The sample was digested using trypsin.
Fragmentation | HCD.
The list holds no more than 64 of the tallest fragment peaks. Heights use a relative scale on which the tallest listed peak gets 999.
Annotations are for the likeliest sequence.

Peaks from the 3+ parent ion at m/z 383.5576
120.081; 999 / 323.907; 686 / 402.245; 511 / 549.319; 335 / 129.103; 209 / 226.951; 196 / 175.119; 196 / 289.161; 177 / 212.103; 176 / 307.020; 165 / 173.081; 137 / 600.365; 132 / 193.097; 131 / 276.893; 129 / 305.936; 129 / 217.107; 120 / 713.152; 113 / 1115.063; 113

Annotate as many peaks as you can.
175.119 y1 | 289.161 y2 | 402.245 y3 | 549.319 y4 | 212.103 internal PN | 120.081 immonium F

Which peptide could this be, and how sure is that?
KFPNLFINR (confident)

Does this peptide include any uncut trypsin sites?
The number of missed sites is 1: after K1.

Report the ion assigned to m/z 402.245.
The peak at m/z 402.245 is y3: the last 3 residues (INR), charge 1+.